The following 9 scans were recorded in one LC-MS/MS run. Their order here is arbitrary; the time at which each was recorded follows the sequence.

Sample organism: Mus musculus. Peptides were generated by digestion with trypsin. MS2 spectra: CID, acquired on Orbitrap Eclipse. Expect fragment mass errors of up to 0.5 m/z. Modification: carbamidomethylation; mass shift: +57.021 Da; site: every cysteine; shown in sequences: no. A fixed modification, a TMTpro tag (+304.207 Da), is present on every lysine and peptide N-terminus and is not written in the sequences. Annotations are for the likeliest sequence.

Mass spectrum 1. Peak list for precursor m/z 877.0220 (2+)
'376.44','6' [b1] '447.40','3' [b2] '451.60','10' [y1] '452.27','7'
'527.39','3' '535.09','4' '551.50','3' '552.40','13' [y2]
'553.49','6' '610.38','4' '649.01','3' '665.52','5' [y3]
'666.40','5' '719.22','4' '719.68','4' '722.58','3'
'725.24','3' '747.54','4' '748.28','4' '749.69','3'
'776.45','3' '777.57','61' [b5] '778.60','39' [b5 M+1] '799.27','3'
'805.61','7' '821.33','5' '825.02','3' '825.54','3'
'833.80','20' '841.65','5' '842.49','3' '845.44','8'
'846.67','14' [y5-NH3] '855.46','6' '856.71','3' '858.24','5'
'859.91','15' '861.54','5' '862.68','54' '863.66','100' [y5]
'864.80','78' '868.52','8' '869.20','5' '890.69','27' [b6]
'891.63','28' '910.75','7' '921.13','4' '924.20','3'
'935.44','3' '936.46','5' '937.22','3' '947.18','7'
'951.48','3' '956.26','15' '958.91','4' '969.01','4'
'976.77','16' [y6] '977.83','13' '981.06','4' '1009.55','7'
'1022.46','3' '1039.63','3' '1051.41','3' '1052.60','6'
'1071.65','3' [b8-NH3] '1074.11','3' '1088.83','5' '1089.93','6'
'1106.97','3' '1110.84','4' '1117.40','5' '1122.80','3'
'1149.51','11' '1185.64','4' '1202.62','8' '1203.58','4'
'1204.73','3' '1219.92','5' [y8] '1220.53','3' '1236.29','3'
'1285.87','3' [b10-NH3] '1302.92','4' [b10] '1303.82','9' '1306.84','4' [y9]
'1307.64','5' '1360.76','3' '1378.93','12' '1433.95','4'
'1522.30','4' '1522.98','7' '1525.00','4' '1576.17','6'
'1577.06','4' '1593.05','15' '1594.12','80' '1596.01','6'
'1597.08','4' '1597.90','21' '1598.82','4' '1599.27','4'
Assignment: AASNEIPTLTK 99%
Elution time: 74.6 minutes

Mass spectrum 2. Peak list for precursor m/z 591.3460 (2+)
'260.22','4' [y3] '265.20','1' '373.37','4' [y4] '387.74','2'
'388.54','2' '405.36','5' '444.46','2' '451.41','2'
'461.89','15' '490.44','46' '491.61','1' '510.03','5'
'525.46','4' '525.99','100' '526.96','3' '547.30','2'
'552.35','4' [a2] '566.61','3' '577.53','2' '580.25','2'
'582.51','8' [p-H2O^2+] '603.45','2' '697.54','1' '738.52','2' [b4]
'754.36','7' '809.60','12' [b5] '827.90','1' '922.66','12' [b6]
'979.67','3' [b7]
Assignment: FQSAAIGAL 99%
Elution time: 104.3 minutes

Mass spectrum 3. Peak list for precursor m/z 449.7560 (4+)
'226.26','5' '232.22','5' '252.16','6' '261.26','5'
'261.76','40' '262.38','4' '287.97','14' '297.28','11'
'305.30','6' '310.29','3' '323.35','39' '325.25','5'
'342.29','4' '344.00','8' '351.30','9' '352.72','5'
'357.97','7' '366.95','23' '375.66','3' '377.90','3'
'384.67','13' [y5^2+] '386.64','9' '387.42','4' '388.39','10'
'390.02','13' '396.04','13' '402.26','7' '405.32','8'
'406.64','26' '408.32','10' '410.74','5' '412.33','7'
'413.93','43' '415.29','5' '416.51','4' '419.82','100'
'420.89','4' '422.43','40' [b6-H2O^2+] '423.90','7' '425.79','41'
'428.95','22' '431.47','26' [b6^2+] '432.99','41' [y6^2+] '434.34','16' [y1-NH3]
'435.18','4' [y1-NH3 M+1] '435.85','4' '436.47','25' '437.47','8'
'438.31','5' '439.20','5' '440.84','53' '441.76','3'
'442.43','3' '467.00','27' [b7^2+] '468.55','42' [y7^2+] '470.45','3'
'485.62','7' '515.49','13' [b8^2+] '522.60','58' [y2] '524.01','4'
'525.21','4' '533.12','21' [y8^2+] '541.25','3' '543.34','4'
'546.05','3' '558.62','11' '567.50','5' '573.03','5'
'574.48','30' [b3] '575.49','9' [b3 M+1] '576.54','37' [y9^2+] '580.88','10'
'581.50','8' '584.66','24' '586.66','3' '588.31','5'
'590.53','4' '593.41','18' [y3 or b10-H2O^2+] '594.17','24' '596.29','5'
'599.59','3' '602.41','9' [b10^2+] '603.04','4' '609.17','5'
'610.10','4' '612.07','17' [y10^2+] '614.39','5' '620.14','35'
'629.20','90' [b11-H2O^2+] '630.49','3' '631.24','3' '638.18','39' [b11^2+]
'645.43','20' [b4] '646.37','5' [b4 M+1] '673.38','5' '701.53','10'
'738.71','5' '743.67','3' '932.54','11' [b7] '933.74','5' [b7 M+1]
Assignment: TPAASEAPSSAAK 99%
Elution time: 44.6 minutes

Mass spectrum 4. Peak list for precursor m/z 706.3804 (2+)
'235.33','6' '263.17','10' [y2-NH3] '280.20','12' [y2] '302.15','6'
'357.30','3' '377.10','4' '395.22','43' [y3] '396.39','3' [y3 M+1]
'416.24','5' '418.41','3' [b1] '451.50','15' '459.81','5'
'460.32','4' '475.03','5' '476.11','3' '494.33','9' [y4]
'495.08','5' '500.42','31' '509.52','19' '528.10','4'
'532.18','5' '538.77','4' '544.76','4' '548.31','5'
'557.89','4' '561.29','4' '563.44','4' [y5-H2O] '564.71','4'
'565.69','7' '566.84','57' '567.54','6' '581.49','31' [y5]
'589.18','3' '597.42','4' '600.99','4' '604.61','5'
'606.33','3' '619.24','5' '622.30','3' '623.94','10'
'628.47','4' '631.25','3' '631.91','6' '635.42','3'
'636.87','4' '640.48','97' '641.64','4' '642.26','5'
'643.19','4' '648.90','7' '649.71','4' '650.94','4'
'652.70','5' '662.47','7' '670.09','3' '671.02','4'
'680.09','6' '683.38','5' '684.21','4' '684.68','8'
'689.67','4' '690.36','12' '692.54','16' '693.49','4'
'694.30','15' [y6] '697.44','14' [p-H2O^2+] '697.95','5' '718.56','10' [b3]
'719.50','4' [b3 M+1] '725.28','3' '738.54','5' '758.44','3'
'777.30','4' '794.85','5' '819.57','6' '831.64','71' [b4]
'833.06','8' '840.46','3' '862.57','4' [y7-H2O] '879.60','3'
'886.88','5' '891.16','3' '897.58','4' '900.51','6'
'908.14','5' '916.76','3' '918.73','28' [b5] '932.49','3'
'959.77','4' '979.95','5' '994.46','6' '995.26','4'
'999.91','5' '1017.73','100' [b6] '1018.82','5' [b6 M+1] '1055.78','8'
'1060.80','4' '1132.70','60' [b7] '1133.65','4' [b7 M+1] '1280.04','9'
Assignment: LNWLSVDFN 99%
Elution time: 139.0 minutes

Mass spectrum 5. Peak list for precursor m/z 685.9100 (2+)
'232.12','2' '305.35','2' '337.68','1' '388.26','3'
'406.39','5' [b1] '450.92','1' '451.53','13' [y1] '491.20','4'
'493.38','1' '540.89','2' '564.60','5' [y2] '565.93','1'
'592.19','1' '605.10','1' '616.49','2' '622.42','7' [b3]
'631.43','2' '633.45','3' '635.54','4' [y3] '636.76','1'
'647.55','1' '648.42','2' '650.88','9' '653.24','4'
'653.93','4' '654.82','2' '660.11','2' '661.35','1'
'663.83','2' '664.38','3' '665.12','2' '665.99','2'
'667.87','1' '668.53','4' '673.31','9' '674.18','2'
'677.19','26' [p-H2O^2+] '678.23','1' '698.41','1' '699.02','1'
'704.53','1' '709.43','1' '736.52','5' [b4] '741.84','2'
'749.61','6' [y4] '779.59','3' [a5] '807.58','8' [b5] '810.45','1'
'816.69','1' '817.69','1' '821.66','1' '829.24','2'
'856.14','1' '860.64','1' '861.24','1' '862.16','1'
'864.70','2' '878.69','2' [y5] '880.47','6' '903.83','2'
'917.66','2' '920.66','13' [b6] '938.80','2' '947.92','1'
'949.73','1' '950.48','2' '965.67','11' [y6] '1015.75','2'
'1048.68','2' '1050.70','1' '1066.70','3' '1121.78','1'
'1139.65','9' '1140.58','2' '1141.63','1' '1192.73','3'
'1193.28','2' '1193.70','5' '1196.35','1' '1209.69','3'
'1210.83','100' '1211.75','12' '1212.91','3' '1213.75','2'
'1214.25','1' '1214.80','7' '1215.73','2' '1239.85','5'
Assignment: TSENALK 99%
Elution time: 45.8 minutes

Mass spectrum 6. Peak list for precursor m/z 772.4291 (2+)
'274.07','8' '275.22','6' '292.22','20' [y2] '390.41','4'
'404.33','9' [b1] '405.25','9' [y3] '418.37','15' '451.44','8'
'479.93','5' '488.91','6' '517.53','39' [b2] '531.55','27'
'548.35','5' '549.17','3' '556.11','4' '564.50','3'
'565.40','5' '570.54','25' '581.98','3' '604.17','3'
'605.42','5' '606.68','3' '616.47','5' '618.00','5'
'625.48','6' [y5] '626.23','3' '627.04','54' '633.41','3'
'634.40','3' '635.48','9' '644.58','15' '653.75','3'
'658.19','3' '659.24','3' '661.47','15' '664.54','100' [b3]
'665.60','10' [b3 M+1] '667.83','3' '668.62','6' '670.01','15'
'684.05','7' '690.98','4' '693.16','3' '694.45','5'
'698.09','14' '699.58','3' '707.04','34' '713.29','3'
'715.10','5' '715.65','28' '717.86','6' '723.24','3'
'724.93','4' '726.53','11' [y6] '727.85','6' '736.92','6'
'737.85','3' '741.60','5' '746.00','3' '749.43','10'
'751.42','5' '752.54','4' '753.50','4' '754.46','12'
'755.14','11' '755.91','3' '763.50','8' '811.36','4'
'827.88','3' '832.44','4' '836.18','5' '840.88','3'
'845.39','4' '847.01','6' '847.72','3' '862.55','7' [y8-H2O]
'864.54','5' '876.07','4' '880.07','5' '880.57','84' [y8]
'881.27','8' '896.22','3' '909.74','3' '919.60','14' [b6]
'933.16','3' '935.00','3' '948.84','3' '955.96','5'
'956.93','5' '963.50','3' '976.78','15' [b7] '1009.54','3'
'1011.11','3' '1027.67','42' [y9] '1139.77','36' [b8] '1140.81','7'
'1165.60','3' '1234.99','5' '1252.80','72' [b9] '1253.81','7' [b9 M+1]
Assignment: VIFPGTGYLCL 99%
Elution time: 144.1 minutes

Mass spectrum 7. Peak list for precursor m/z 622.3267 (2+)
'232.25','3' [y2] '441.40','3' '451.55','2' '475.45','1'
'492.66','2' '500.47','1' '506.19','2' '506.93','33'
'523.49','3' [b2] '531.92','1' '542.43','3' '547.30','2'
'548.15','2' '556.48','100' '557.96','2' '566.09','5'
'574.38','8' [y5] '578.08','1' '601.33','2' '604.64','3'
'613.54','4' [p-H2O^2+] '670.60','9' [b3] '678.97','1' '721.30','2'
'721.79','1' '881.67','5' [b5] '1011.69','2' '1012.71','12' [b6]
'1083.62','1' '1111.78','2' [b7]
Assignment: AFFPNMVN 99%
Elution time: 112.9 minutes

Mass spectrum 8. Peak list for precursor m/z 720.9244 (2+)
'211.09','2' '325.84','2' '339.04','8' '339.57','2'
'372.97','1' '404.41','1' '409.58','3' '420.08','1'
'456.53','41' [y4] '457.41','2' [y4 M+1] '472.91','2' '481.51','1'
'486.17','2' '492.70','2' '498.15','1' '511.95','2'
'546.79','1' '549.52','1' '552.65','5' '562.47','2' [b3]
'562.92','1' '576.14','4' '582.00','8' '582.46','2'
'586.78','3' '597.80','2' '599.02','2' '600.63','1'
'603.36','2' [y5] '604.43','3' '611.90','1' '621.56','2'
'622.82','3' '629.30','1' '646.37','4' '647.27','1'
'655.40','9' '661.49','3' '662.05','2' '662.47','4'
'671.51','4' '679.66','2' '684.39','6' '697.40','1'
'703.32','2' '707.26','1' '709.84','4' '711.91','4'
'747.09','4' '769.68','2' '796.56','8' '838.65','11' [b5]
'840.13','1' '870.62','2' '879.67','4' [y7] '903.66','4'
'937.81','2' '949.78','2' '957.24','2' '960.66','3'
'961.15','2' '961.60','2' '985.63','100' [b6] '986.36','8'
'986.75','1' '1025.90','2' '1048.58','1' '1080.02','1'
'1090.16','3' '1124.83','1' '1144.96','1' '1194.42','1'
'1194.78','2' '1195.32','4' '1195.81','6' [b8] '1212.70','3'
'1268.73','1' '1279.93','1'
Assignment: GVTYLFPIQV 90%
Elution time: 142.9 minutes

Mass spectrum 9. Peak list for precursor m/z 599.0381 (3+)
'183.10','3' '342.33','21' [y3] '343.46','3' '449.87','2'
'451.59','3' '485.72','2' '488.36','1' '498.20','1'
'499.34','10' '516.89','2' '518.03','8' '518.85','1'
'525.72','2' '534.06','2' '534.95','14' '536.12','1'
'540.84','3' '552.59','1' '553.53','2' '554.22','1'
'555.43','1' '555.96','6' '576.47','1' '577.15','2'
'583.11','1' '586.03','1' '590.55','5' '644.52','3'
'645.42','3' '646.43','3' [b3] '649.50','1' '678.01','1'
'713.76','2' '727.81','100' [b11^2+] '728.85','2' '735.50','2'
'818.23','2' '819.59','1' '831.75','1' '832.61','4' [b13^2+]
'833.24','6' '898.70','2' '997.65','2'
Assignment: IDLRPVLGEGVPIL 99%
Elution time: 134.0 minutes